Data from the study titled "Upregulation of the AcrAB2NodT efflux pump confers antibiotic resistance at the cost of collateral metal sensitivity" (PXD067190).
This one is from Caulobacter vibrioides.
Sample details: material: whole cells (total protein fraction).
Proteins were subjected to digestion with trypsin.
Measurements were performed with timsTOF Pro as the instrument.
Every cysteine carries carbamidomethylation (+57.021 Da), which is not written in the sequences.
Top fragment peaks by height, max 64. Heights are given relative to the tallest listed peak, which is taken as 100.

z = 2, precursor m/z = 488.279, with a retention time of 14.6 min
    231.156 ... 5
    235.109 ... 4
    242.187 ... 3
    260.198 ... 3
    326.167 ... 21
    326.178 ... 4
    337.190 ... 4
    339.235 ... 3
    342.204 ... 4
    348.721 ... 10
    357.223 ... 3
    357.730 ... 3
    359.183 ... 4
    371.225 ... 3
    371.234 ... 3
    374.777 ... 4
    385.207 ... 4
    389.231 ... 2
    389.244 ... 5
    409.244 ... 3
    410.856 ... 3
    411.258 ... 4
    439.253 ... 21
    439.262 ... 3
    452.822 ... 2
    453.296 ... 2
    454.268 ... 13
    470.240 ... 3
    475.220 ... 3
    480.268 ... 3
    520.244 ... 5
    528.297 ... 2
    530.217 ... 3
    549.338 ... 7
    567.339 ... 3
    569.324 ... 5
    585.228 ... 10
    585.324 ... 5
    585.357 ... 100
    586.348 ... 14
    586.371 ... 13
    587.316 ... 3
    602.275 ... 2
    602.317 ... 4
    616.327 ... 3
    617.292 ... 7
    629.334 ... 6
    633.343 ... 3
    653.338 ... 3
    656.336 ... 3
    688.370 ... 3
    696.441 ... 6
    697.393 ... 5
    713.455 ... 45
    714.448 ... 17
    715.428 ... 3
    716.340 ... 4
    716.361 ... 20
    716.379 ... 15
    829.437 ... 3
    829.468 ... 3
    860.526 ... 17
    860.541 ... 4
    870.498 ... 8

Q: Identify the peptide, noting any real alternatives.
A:
#1 DFKPVELK [almost certain]

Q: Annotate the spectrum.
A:
  585.357 y5
  713.455 y6
  439.253 internal PVEL
  716.361 b6
  860.526 y7
  454.268 internal KPVE
  348.721 y6-NH3(2+)
  696.441 y6-NH3
  389.244 y3
  235.109 a2
  342.204 internal VEL
  371.225 y3-H2O
  260.198 y2
  688.370 a6
  242.187 y2-H2O
  587.316 b5
  470.240 b4-H2O
  829.437 b7

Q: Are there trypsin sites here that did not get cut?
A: No.

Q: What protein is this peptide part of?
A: Peptidase M20 (B7Z12_01425, A0A258DFI4), residues 105 to 112.

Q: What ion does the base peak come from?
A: m/z 585.357 represents y5, namely the last 5 residues (PVELK), charge 1+.

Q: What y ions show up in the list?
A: y2, y3, y5, y6 and y7.